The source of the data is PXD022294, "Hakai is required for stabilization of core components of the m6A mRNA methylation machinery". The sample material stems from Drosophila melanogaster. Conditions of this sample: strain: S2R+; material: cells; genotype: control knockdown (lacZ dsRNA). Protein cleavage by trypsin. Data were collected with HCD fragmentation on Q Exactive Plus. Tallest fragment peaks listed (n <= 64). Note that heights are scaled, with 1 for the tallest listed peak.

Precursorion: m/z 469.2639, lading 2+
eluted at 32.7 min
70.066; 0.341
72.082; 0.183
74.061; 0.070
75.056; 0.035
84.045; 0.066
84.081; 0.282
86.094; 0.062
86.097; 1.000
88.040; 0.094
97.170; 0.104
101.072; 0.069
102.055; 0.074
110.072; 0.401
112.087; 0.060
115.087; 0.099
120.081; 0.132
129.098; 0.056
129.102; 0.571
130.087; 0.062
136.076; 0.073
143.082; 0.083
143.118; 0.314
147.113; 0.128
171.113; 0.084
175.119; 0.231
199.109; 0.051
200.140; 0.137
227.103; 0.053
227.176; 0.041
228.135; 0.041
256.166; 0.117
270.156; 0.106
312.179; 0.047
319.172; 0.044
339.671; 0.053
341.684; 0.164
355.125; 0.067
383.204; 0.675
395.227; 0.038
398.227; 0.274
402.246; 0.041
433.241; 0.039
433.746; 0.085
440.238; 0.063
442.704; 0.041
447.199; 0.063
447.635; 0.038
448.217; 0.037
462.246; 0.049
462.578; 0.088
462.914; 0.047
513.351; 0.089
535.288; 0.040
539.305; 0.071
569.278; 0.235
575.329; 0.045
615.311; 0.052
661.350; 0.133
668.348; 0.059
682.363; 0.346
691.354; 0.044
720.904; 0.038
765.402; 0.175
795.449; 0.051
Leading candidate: AAILEQHR (secure, 99%)
Modifications: none; Elemental formula: C40H68N14O12; Calculated mass: 936.5141 Da; Matched intensity: 41%; Cleavages seen: 7 of 7; Observed mass: 936.513 Da; Stretches of unproven order: none
Peak assignments:
70.066; 0.341 = unknown
72.082; 0.183 = unknown
74.061; 0.070 = unknown
75.056; 0.035 = unknown
84.045; 0.066 = imm E-H2O
84.081; 0.282 = unknown
86.094; 0.062 = unknown
86.097; 1.000 = imm L/I
88.040; 0.094 = unknown
97.170; 0.104 = unknown
101.072; 0.069 = imm Q
102.055; 0.074 = imm E
110.072; 0.401 = imm H
112.087; 0.060 = imm R-NH3
115.087; 0.099 = a2
120.081; 0.132 = unknown
129.098; 0.056 = unknown
129.102; 0.571 = unknown
130.087; 0.062 = unknown
136.076; 0.073 = unknown
143.082; 0.083 = b2
143.118; 0.314 = unknown
147.113; 0.128 = unknown
171.113; 0.084 = unknown
175.119; 0.231 = y1
199.109; 0.051 = unknown
200.140; 0.137 = unknown
227.103; 0.053 = unknown
227.176; 0.041 = unknown
228.135; 0.041 = unknown
256.166; 0.117 = b3
270.156; 0.106 = unknown
312.179; 0.047 = y2
319.172; 0.044 = unknown
339.671; 0.053 = unknown
341.684; 0.164 = y5^2+
355.125; 0.067 = unknown
383.204; 0.675 = unknown
395.227; 0.038 = unknown
398.227; 0.274 = y6^2+
402.246; 0.041 = unknown
433.241; 0.039 = unknown
433.746; 0.085 = y7^2+
440.238; 0.063 = y3
442.704; 0.041 = unknown
447.199; 0.063 = unknown
447.635; 0.038 = unknown
448.217; 0.037 = unknown
462.246; 0.049 = unknown
462.578; 0.088 = unknown
462.914; 0.047 = unknown
513.351; 0.089 = unknown
535.288; 0.040 = unknown
539.305; 0.071 = unknown
569.278; 0.235 = y4
575.329; 0.045 = unknown
615.311; 0.052 = unknown
661.350; 0.133 = unknown
668.348; 0.059 = unknown
682.363; 0.346 = y5
691.354; 0.044 = unknown
720.904; 0.038 = unknown
765.402; 0.175 = unknown
795.449; 0.051 = y6